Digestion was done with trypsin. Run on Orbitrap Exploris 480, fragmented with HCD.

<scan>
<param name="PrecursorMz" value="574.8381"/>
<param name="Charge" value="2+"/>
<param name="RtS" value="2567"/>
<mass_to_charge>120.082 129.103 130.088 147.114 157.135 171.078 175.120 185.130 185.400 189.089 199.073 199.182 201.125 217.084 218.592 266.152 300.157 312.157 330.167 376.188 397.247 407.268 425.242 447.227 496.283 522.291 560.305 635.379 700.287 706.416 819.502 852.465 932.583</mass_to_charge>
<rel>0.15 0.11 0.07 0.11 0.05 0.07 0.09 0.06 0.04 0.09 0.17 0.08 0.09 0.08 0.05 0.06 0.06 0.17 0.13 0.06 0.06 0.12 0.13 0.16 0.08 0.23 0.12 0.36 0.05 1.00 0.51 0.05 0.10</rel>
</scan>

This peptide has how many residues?
Number of residues: 10.

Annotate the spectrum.
  147.114 y1 +K
  407.268 y3 +FL
  522.291 y4 +D
  635.379 y5 +I
  706.416 y6 +A
  819.502 y7 +L
  932.583 y8 +L
  217.084 b2 +ES
  330.167 b3 +L
  129.103 y1-H2O
  130.088 y1-NH3
  199.073 b2-H2O
  312.157 b3-H2O
  425.242 b4-H2O
  496.283 b5-H2O
  189.089 a2
  157.135 LA-CO internal
  185.130 LA internal
  201.125 SL internal
  300.157 AID internal
  376.188 IDF internal
  447.227 AIDF internal
  120.082 Imm-F

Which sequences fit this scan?
ESLLAIDFLK (99%)

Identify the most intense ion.
The ion at m/z 706.416 is y6, corresponding to the last 6 residues (AIDFLK), charge 1+.

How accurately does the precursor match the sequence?
A theoretical m/z of 574.8317 puts the error at +11.1 ppm.

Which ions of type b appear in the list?
b2 and b3.